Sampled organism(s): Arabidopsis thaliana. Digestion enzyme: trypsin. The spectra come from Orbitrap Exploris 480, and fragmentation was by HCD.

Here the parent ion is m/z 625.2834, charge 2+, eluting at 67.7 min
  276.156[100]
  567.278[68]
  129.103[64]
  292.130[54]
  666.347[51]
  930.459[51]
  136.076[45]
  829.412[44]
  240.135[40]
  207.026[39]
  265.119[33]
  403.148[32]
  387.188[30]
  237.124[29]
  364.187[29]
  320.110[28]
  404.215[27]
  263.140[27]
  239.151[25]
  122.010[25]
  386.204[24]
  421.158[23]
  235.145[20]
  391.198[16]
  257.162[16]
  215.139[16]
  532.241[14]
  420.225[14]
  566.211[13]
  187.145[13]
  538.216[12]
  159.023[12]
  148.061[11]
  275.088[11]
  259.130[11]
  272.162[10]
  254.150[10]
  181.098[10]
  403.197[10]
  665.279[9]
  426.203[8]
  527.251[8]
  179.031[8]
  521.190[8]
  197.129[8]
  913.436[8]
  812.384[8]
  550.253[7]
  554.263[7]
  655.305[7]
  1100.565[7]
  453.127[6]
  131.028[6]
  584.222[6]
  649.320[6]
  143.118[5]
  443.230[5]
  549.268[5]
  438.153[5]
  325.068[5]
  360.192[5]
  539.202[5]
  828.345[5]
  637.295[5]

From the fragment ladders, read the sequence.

The precursor sits at m/z 625.2834 with charge 2+, so the neutral mass is 1248.552 Da.

y-ion ladder, read starting at the C-terminus, from H2O plus a proton (19.018):
y1 148.061: +129.043 = E
y2 276.156: +128.095 = K
y3 404.215: +128.059 = Q
y4 567.278: +163.063 = Y
y5 666.347: +99.069 = V
y6 829.412: +163.065 = Y
y7 930.459: +101.047 = T
y9 1100.565: +170.106 = a gap that fits A + V, or G + L/I (order open)
Going from the last y ion to the whole peptide (MH+): 148.99 = C(+45.99)

b fragments, read from the N-terminus, starting with one proton (1.007):
b2 207.026: +206.019 = a gap that fits C(+45.99) + G (order open)
b3 320.110: +113.084 = L/I
b4 421.158: +101.048 = T
b5 584.222: +163.064 = Y

Across the two ladders, b 207.026 to the complement of y 1100.565: 57.02 = G

matched_peptide = C[Methylthio]GLTYVYQKE; calculated_mass = 1248.552 Da. These steps cannot tell L from I.

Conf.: firm
Fragment ions: 122.010 (a1); 136.076 (immonium Y); 148.061 (y1); 179.031 (a2); 187.145 (int. LT-CO); 197.129 (int. LT-H2O); 207.026 (b2); 215.139 (int. LT); 235.145 (int. YV-CO); 237.124 (int. TY-CO); 254.150 (int. GLT-H2O); 257.162 (int. QK); 259.130 (y2-NH3); 263.140 (int. YV); 265.119 (int. TY); 272.162 (int. GLT); 276.156 (y2); 292.130 (int. YQ); 320.110 (b3); 364.187 (int. TYV); 386.204 (y3-H2O); 387.188 (y3-NH3); 391.198 (int. VYQ); 403.148 (b4-H2O); 404.215 (y3); 420.225 (int. YQK); 421.158 (b4); 426.203 (int. YVY); 527.251 (int. TYVY); 549.268 (y4-H2O); 550.253 (y4-NH3); 554.263 (int. YVYQ); 566.211 (b5-H2O); 567.278 (y4); 584.222 (b5); 649.320 (y5-NH3); 665.279 (b6-H2O); 666.347 (y5); 812.384 (y6-NH3); 828.345 (b7-H2O); 829.412 (y6); 913.436 (y7-NH3); 930.459 (y7); 1100.565 (y9)